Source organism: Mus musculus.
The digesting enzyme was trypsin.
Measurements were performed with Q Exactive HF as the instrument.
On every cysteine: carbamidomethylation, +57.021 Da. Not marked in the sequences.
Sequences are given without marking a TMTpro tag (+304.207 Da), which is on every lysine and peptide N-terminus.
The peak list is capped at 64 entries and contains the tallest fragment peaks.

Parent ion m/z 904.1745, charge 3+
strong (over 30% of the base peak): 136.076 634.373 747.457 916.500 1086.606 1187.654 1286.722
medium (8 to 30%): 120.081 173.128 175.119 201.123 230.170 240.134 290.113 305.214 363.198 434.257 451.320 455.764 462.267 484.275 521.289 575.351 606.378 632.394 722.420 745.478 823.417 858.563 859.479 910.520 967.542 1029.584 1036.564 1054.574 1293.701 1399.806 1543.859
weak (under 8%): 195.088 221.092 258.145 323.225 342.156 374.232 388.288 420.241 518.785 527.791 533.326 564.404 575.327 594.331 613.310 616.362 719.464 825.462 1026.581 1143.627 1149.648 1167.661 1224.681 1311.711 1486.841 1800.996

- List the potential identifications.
  ESILYGSLGSIVTGLGHFLVTSR
Confidence: secure

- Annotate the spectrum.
    175.12 y1
  363.20 y3
  462.27 y4
  575.35 y5
  722.42 y6
  859.48 y7
  916.50 y8
  1029.58 y9
  1086.61 y10
  1187.65 y11
  594.33 y11++
  1286.72 y12
  1399.81 y13
  1486.84 y14
  1543.86 y15
  1801.00 y18
  434.26 b1
  521.29 b2
  634.37 b3
  747.46 b4
  910.52 b5
  967.54 b6
  1054.57 b7
  1167.66 b8
  1224.68 b9
  1311.71 b10
  616.36 b3-H2O
  1036.56 b7-H2O
  1149.65 b8-H2O
  1293.70 b10-H2O
  606.38 a3
  719.46 a4
  1026.58 a7
  173.13 internal SI-CO
  195.09 internal GH
  201.12 internal SI
  221.09 internal YG
  240.13 internal GSL-H2O
  258.15 internal GSL
  342.16 internal GHF
  120.08 F immonium
  136.08 Y immonium
  305.21 cleaved tag

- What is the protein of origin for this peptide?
  Cytochrome c oxidase assembly protein COX20, mitochondrial (Cox20, Q9D7J4), residues 31 to 53.